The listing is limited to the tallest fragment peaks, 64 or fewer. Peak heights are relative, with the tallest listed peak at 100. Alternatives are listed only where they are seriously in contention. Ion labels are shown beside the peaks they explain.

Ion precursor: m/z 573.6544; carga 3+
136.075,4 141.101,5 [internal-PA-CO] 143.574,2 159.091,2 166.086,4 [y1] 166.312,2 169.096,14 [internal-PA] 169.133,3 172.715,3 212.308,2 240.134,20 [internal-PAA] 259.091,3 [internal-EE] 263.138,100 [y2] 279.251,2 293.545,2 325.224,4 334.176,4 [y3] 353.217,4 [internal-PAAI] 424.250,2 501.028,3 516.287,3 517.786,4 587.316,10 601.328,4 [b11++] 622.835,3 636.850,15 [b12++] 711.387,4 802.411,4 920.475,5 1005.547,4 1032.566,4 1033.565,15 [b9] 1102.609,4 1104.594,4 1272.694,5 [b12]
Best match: LHKTPVEEVPAAIAPF
Certainty: 90%
Close rivals: n/a
Elemental formula: C81H127N19O22
Theoretical neutral mass: 1717.9403 Da
Matched intensity: 71%
Cleavages seen: 6 of 15
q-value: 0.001
Residues whose order the peaks leave open: L1-V9, P10-A11

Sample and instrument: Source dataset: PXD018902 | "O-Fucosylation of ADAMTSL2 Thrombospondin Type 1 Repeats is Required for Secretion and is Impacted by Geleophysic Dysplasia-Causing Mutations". Material from Mus musculus was analysed. Recorded for this sample: strain: HEK293T (expression host); material: purified recombinant ADAMTSL2-Myc-6xHis protein. Digestion enzyme: chymotrypsin. The measurements used Q Exactive as the mass spectrometer and HCD for fragmentation.